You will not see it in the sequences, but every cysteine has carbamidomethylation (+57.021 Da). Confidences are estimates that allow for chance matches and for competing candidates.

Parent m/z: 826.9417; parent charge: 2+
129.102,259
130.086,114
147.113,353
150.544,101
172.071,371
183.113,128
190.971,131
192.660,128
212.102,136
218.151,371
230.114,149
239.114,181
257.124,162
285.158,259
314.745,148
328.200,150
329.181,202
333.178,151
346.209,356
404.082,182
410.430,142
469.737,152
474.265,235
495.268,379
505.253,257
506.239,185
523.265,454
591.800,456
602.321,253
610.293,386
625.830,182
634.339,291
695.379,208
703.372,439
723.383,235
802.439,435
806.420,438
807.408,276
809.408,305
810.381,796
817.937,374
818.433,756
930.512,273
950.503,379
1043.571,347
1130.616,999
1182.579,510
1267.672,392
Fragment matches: y1 at 147.113, y2 at 218.151, y3 at 346.209, y4 at 474.265, y5 at 602.321, y6 at 703.372, y7 at 802.439, y9 at 1043.571, y10 at 1130.616, y11 at 1267.672, y11^2 at 634.339, b2 at 172.071, b3 at 285.158, b5 at 523.265, b6 at 610.293, b7 at 723.383, b9 at 950.503, y1-H2O at 129.102, y1-NH3 at 130.086, y3-H2O at 328.200, y3-NH3 at 329.181, y11-NH3^2 at 625.830, b5-H2O at 505.253, b5-NH3 at 506.239, a5 at 495.268, a7 at 695.379, p-H2O^2 at 817.937, p-NH3^2 at 818.433, internal TQ-H2O at 212.102, internal TQ at 230.114, internal TH at 239.114, internal QQ at 257.124
Putative peptide: GNLTHSLQVTQQQAK
Conf.: very strong, 99%
Competing matches: nothing close
Molecular formula: C69H117N23O24 | Explained intensity: 70% | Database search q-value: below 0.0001 | Protein match: Rootletin (Crocc, Q8CJ40) | Organism: Mus musculus | Precursor neutral mass: 1651.869 Da | Order not shown by the fragments: G1-N2

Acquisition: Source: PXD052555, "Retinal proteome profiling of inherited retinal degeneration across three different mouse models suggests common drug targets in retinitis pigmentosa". Sample source (organism): Mus musculus. Conditions of this sample: material: retina; genotype: wild type; health: healthy; time: postnatal day 38; setting: dark rearing to postnatal day 28, then cyclic light rearing for 9 days; sex: female. Cleavage enzyme: trypsin. Data were collected with HCD fragmentation on Q Exactive.